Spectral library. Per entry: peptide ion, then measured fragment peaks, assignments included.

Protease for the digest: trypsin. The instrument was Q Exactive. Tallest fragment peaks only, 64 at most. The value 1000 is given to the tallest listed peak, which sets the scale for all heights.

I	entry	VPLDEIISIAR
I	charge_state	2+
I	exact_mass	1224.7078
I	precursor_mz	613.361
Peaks
(120.081 186)
(127.039 97)
(129.102 87)
(136.076 83)
(138.091 33)
(141.102 30)
(158.093 34) y1-NH3
(164.107 34)
(169.098 66)
(169.134 266) a2
(175.119 210) y1
(183.113 33) internal IS-H2O
(183.149 791) internal PL-CO
(186.123 35)
(187.059 70)
(195.113 97)
(197.128 281) b2
(201.123 100) internal IS
(211.144 271) internal PL
(221.129 44)
(229.120 85) internal LD
(245.076 81) internal DE
(246.156 62) y2
(255.161 30)
(268.168 34)
(272.163 33)
(300.155 31)
(318.533 41)
(326.171 365) internal PLD
(327.167 50)
(327.212 45)
(342.213 34) y3-NH3
(358.162 143) internal LDE
(359.242 53) y3
(364.227 68)
(372.900 45)
(373.233 41)
(379.239 37)
(392.246 42)
(396.224 34)
(401.253 47)
(409.924 62)
(410.255 43)
(425.240 65) b4
(427.226 54)
(429.246 43) y4-NH3
(442.275 35)
(443.268 34)
(446.272 295) y4
(455.214 262) internal PLDE
(471.240 50)
(527.327 41)
(540.289 58)
(554.278 33) b5
(559.356 533) y5
(563.827 83) y10^2
(568.293 85)
(672.440 395) y6
(783.474 73) y7-H2O
(801.483 465) y7
(898.494 46) y8-H2O
(916.510 1000) y8
(1029.594 635) y9
(1126.649 120) y10
Reliability: very strong

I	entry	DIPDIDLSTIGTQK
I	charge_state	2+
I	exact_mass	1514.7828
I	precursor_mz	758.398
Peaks
(120.081 102)
(127.039 60)
(129.102 146) y1-H2O
(130.087 35) y1-NH3
(136.076 92)
(141.102 71)
(147.113 62) y1
(156.102 44)
(169.134 40)
(171.113 39) internal IG
(183.113 43)
(185.092 271) internal PD-CO
(187.144 36) internal TI-CO
(195.113 39)
(197.128 51) internal TI-H2O
(201.123 583) a2
(213.087 1000) internal PD
(215.139 74) internal TI
(229.118 144) b2
(230.114 61) internal TQ
(240.135 48)
(254.151 41)
(257.161 56) y2-H2O
(258.144 85) y2-NH3
(262.119 52)
(269.124 35)
(270.108 69)
(275.172 73) y2
(280.165 33)
(298.177 73) a3
(299.062 35)
(316.151 37) internal DLS
(326.171 151) b3
(344.145 53) internal DID
(376.219 97) y3
(399.182 48)
(415.230 115) y4-H2O
(423.187 65) b4-H2O
(433.240 289) y4
(441.198 402) b4
(456.185 58)
(474.198 210)
(512.270 50)
(526.287 87) a5
(546.325 128) y5
(554.279 64) b5
(569.343 34)
(638.394 38)
(647.374 125) y6
(654.395 67)
(656.405 39)
(716.393 50) y7-H2O
(721.438 35)
(723.443 60)
(724.345 37)
(734.404 290) y7
(739.450 176)
(749.485 35)
(749.978 38)
(847.489 162) y8
(962.515 228) y9
(1075.600 126) y10
(1190.626 113) y11
(1287.677 44) y12
Reliability: very strong

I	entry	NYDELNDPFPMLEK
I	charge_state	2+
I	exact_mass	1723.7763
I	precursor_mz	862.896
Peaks
(120.081 361) imm F
(127.039 250)
(129.102 343) y1-H2O
(130.065 81)
(130.087 88) y1-NH3
(136.076 674) imm Y
(146.060 133)
(147.113 146) y1
(159.091 121)
(169.049 93)
(169.097 94)
(169.133 105)
(185.092 91) internal DP-CO
(187.057 138)
(197.129 143)
(201.124 93)
(205.070 86)
(212.103 111)
(213.087 107) internal DP
(215.139 126) internal EL-CO
(216.098 83)
(216.635 133)
(217.081 80) internal DE-CO
(226.119 108)
(228.134 86) internal LN
(229.100 220) internal PM
(230.115 81)
(233.092 196)
(240.135 92)
(242.150 83)
(243.133 118) internal EL
(245.076 193) internal DE
(245.129 123) internal PF
(249.160 92)
(250.119 800) a2
(258.145 201) y2-H2O
(261.087 225) b2-NH3
(276.158 115) y2
(278.114 405) b2
(279.094 98)
(327.128 93) internal NDP
(342.183 250) internal PFP
(358.161 95) internal DEL
(376.113 91) b3-NH3
(389.239 197) y3
(393.139 225) b3
(428.215 145)
(471.226 241) internal PMLE
(473.218 80)
(500.285 82)
(520.283 87) y4
(522.177 111) b4
(573.267 99)
(617.333 1000) y5
(715.348 116) y12-H2O^2
(764.405 79) y6
(853.548 183)
(854.048 227)
(917.388 161)
(984.529 88)
(988.431 125)
(1090.516 102) y9
(1099.563 106)
(1321.566 100)
Reliability: very strong